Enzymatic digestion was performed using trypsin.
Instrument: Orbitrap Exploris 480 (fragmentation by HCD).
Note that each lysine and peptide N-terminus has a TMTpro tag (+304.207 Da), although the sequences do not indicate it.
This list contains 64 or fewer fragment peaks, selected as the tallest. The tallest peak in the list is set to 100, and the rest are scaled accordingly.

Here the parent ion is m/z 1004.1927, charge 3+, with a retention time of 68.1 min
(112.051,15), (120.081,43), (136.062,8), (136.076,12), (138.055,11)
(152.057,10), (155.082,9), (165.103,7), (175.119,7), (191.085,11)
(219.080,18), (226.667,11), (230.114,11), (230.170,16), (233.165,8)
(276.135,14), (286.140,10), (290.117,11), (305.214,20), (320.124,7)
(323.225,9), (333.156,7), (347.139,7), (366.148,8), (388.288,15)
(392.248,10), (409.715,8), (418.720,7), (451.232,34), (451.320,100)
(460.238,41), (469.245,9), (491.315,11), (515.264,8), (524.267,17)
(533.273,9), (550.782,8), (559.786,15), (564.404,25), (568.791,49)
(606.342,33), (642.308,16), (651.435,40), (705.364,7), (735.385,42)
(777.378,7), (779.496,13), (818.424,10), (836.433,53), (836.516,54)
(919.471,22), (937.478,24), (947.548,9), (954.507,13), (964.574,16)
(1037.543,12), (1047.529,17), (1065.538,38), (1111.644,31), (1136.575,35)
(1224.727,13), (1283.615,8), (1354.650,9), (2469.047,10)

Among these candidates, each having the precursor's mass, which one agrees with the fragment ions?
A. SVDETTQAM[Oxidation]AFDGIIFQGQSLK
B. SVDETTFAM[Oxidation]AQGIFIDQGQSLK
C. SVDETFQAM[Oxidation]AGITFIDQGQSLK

A, SVDETTQAM[Oxidation]AFDGIIFQGQSLK. Matches among the b and y ions: 19 for A, 13 for B and 11 for C.

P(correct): 99%
Fragment assignments:
120.08: imm(F)
191.09: int AM[Oxidation]-CO
219.08: int AM[Oxidation]
230.11: int TQ
276.14: int FQ
286.14: int DGI
290.12: int AM[Oxidation]A
305.21: tag ion
320.12: int FDG
333.16: int FQG
347.14: int QAM[Oxidation]
366.15: int M[Oxidation]AF
392.25: b1
451.32: y1
491.32: b2
564.40: y2
606.34: b3
651.44: y3
735.39: b4
779.50: y4
818.42: b5-H2O
836.43: b5
836.52: y5
919.47: b6-H2O
937.48: b6
947.55: y6-NH3
964.57: y6
1037.54: y16++
1047.53: b7-H2O
1065.54: b7
1111.64: y7
1136.58: b8
1224.73: y8
1283.62: b9
1354.65: b10